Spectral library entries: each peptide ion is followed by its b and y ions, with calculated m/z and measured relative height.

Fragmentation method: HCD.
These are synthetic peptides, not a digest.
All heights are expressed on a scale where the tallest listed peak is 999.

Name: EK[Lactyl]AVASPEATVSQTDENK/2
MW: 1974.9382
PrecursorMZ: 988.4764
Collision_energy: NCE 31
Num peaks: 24
147.113 115 y1
261.156 66 y2
330.166 589 b2
390.198 94 y3
401.203 999 b3
478.240 15 b9(2+)
500.271 330 b4
505.225 139 y4
571.309 85 b5
606.273 140 y5
658.341 87 b6
659.810 30 y12(2+)
703.326 30 y13(2+)
734.332 155 y6
821.364 374 y7
920.432 83 y8
1021.480 158 y9
1092.517 233 y10
1221.559 31 y11
1318.612 755 y12
1405.644 252 y13
1476.681 405 y14
1575.750 184 y15
1646.787 62 y16

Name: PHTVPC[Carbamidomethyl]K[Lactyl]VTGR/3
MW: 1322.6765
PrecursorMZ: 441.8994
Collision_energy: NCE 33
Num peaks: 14
167.098 4 y3(2+)
175.119 211 y1
216.632 13 y4(2+)
232.140 140 y2
235.119 476 b2
316.690 19 y5(2+)
333.188 833 y3
336.167 153 b3
346.663 178 b6(2+)
396.705 5 y6(2+)
432.257 999 y4
435.235 382 b4
532.288 49 b5
632.373 413 y5

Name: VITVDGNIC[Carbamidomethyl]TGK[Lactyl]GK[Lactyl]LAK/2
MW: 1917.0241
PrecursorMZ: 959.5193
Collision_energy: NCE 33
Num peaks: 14
147.113 211 y1
213.160 999 b2
218.150 254 y2
314.207 757 b3
331.234 304 y3
528.303 50 b5
531.350 185 y4
588.372 726 y5
699.367 111 b7
788.488 201 y6
812.451 104 b8
845.509 647 y7
946.557 679 y8
1390.736 201 y12

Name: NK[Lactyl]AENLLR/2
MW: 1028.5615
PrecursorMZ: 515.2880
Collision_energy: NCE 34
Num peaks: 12
175.119 999 y1
288.203 278 y2
315.148 21 b5(2+)
315.166 330 b2
386.203 51 b3
401.287 33 y3
458.267 18 y7(2+)
515.330 152 y4
644.373 213 y5
715.410 569 y6
742.373 16 b6
855.457 19 b7

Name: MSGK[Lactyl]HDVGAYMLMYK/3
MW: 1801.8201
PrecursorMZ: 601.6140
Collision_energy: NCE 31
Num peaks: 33
147.113 769 y1
219.080 179 b2
310.176 999 y2
343.174 88 y5(2+)
364.655 113 b6(2+)
424.706 52 y6(2+)
441.217 465 y3
442.700 53 b8(2+)
476.217 25 b4
478.219 68 b9(2+)
554.301 359 y4
559.750 48 b10(2+)
613.276 38 b5
625.271 38 b11(2+)
664.312 456 y11(2+)
685.341 542 y5
728.303 126 b6
747.333 41 b13(2+)
764.370 134 y12(2+)
792.881 175 y13(2+)
827.372 190 b7
836.397 516 y14(2+)
848.404 259 y6
884.393 88 b8
919.442 103 y7
955.430 303 b9
976.463 434 y8
1075.531 92 y9
1118.494 125 b10
1190.558 200 y10
1249.534 9 b11
1327.617 80 y11
1362.618 47 b12

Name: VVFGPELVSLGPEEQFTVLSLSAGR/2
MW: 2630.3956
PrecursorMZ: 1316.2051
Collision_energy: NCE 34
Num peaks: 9
175.119 437 y1
390.210 143 y4
590.326 171 y6
742.413 185 b7
1178.653 172 y11
1533.791 497 y14
1590.812 999 y15
1790.928 556 y17
1889.997 178 y18

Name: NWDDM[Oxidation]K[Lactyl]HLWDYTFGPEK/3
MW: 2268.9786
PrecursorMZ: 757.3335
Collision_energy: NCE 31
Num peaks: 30
147.113 450 y1
276.155 57 y2
301.130 503 b2
373.208 589 y3
416.156 92 b3
421.208 54 y7(2+)
430.230 999 y4
508.201 13 b7(2+)
531.183 9 b4
564.743 11 b8(2+)
577.298 543 y5
628.303 2 y10(2+)
678.346 419 y6
696.833 184 y11(2+)
796.891 183 y12(2+)
841.409 522 y7
847.351 66 b12(2+)
870.409 167 y13(2+)
920.885 6 b13(2+)
927.922 188 y14(2+)
956.436 632 y8
985.435 866 y15(2+)
997.923 7 b15(2+)
1062.444 14 b16(2+)
1078.475 61 y16(2+)
1142.515 746 y9
1255.599 397 y10
1314.557 4 b9
1392.658 229 y11
1592.774 27 y12

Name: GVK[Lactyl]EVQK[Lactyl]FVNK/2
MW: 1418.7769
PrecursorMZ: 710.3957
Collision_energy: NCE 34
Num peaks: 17
147.113 321 y1
157.097 194 b2
261.156 602 y2
357.195 15 b6(2+)
357.213 721 b3
360.224 280 y3
486.256 240 b4
507.293 437 y4
585.324 73 b5
632.351 112 y9(2+)
707.409 367 y5
713.383 26 b6
835.467 391 y6
913.499 33 b7
934.536 629 y7
1063.578 999 y8
1263.694 258 y9

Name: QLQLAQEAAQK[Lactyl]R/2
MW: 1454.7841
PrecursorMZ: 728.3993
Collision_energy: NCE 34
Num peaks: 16
175.119 151 y1
242.150 244 b2
370.208 269 b3
375.235 83 y2
483.293 34 b4
503.294 114 y3
554.330 21 b5
574.331 198 y4
645.368 368 y5
664.370 11 y11(2+)
774.410 404 y6
902.469 620 y7
973.506 999 y8
1086.590 605 y9
1214.649 490 y10
1327.733 29 y11